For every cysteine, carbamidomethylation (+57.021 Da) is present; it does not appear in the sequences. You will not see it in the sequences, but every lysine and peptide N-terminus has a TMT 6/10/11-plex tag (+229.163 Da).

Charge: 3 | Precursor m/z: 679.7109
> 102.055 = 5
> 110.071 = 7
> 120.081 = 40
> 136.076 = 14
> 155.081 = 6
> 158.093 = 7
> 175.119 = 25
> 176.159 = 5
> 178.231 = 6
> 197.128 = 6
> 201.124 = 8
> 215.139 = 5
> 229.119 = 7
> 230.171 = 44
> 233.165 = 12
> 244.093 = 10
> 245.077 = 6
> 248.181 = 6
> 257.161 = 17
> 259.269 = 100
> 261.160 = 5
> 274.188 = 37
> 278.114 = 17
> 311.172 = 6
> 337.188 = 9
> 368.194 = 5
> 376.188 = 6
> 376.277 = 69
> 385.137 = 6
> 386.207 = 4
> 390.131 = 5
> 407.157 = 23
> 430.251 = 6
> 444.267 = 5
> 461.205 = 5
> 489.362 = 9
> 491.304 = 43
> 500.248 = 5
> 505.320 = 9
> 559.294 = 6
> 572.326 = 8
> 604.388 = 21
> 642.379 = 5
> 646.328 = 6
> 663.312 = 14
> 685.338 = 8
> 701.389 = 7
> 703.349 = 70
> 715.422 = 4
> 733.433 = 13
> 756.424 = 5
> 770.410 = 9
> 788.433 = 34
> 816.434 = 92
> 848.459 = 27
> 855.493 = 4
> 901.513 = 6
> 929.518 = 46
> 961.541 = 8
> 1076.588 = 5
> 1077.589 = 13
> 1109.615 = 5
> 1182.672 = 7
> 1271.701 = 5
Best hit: AEESGIIFIDEIDK (firm)
Modified residues: only the fixed ones
Molecular formula: C86[13C]8H151N17[15N]2O30
Calculated mass: 2036.1083 Da
Precursor error: +1.2 ppm
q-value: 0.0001
Measured neutral mass: 2036.111 Da
Labelled peaks: 102.055 = immonium E, 120.081 = immonium F, 201.124 = internal ID-CO, 229.119 = internal ID, 230.171 = cleaved tag, 233.165 = internal IF-CO, 245.077 = internal DE, 261.160 = internal IF, 376.188 = internal FID, 376.277 = y(1), 430.251 = b(2), 491.304 = y(2), 559.294 = b(3), 604.388 = y(3), 646.328 = b(4), 685.338 = b(5)-H2O, 703.349 = b(5), 715.422 = y(4)-H2O, 733.433 = y(4), 788.433 = a(6), 816.434 = b(6), 848.459 = y(5), 929.518 = b(7), 961.541 = y(6), 1076.588 = b(8)

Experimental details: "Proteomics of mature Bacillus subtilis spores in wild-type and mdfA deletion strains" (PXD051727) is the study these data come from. Sampled organism(s): Bacillus subtilis PY79. Recorded for this sample: strain: PY79; material: mature spores; extract: high pH reversed-phase peptide fraction; fraction: 3. Proteins were cut into peptides with trypsin. The instrument was Orbitrap Fusion.